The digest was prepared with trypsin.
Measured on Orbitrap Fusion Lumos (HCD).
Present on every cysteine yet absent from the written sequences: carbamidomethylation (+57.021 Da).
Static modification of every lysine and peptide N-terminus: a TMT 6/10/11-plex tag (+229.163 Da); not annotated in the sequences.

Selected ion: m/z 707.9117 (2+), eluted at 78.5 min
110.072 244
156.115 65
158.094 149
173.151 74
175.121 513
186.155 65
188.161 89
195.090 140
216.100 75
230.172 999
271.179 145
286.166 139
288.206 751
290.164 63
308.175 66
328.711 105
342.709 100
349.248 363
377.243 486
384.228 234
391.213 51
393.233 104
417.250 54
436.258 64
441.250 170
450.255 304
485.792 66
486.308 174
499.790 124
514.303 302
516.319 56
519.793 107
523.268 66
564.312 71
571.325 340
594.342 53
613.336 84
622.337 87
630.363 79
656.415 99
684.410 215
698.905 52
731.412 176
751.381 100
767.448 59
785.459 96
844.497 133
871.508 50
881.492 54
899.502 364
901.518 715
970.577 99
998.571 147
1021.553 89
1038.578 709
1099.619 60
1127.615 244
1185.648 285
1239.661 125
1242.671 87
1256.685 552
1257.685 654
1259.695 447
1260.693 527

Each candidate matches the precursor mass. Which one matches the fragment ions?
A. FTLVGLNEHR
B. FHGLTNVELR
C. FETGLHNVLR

B = FHGLTNVELR.

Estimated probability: 99%
Peak annotations: {"y1": 175.121, "y2": 288.206, "y3": 417.250, "y4": 516.319, "y5": 630.363, "y6": 731.412, "y7": 844.497, "y8": 901.518, "y9": 1038.578, "y9²⁺": 519.793, "b1": 377.243, "b2": 514.303, "b3": 571.325, "b4": 684.410, "b5": 785.459, "b5²⁺": 393.233, "b6": 899.502, "b6²⁺": 450.255, "b7": 998.571, "b7²⁺": 499.790, "b8": 1127.615, "b8²⁺": 564.312, "y1-NH3": 158.094, "y2-NH3": 271.179, "y5-NH3": 613.336, "y9-NH3": 1021.553, "b5-H2O": 767.448, "b5-H2O²⁺": 384.228, "b6-H2O": 881.492, "b6-H2O²⁺": 441.250, "a1": 349.248, "a2": 486.308, "a4": 656.415, "a6": 871.508, "a7": 970.577, "a8": 1099.619, "precursor-H2O²⁺": 698.905, "internal HG": 195.090, "internal TN": 216.100, "internal HGL": 308.175, "H immonium": 110.072, "tag ion": 230.172}